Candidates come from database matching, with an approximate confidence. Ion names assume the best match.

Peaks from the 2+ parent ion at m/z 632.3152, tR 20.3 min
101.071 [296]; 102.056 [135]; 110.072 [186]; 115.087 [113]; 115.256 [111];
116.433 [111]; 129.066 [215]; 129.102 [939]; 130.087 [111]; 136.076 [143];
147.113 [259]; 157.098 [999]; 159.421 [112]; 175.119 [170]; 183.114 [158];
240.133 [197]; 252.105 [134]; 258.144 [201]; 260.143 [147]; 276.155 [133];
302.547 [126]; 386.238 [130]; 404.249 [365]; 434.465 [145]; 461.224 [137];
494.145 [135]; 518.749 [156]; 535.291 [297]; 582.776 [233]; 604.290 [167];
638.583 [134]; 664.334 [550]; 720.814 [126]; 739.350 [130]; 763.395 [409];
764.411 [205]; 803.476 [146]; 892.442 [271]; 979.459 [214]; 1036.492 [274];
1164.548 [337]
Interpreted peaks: b2 = 157.10; a2 = 129.10; y5 = 664.33; y6 = 763.40; y3 = 404.25; y11 = 1164.55; y4 = 535.29; internal GA-CO = 101.07; y9 = 1036.49; y7 = 892.44; y1 = 147.11; y11++ = 582.78; internal GA = 129.07; y8 = 979.46; y2-H2O = 258.14; y9++ = 518.75; internal MK = 260.14; imm E = 102.06; y2 = 276.16; y3-H2O = 386.24; y1-NH3 = 130.09
Leading candidate: VGAGSEVEMKEK
Certainty: confident, 99%
Alternatives: nothing close
Mods: none
Elemental formula: C52H90N14O20S
Calculated monoisotopic mass: 1262.6177 Da
Matched intensity: 70%
Backbone bonds with an ion: 11 of 11
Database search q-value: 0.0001
Measured neutral mass: 1262.616 Da

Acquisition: The proteins were cleaved with trypsin. Fragmentation: HCD; instrument: Q Exactive.